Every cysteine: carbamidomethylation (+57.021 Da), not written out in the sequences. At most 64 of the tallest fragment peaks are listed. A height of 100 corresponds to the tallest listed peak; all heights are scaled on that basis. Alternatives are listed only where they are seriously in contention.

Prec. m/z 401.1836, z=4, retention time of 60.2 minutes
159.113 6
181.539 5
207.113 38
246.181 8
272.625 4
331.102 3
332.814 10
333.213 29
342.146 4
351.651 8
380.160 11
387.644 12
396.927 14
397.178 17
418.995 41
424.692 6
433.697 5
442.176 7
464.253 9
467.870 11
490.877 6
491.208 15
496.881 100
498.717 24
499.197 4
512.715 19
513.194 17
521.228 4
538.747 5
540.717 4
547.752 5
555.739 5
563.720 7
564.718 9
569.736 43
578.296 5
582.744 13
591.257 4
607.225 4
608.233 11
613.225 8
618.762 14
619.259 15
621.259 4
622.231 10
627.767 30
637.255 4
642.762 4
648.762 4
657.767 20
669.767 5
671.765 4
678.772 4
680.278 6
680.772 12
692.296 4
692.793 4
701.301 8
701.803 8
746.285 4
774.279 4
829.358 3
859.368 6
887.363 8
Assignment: ISFCLDIHNMSVK plus a calcium ion in place of two protons (+37.947 Da), site not determined
Confidence: good
From protein: 26S proteasome non-ATPase regulatory subunit 3 (PSMD3, O43242) | Position in protein: 480-492 | Neutral mass: 1600.705 Da
Ion assignments:
m/z 246.181: y(2)
m/z 333.213: y(3)
m/z 396.927: p-NH3(4+)
m/z 397.178: p-NH3(4+)+i
m/z 464.253: y(4)
m/z 467.870: y(11)(3+)
m/z 491.208: y(8)(2+)
m/z 496.881: y(12)(3+)
m/z 512.715: b(8)(2+)
m/z 538.747: y(9)-H2O(2+)
m/z 547.752: y(9)(2+)
m/z 569.736: b(9)(2+)
m/z 578.296: y(5)
m/z 618.762: y(10)-H2O(2+)
m/z 619.259: y(10)-NH3(2+)
m/z 627.767: y(10)(2+)
m/z 669.767: b(11)-H2O(2+)
m/z 678.772: b(11)(2+)
m/z 692.296: y(11)-H2O(2+)
m/z 692.793: y(11)-NH3(2+)
m/z 701.301: y(11)(2+)
m/z 701.803: y(11)(2+)+i
m/z 746.285: a(6)
m/z 774.279: b(6)
m/z 859.368: a(7)
m/z 887.363: b(7)

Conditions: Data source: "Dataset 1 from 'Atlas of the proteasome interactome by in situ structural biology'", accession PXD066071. This sample is of Homo sapiens origin. In situ photo-crosslinking (SDA, UV) of HCT116 cells with a tagged proteasome subunit, followed by pull-down and crosslinking mass spectrometry to map proteasome interactions. These runs are size-exclusion fractions of enriched crosslinked peptides from the 26S proteasome, measured with a BoxCar method. Sample details: treatment: in situ SDA crosslinking with UV; fraction: SEC fraction 9. enzyme=trypsin. Instrument = Orbitrap Eclipse.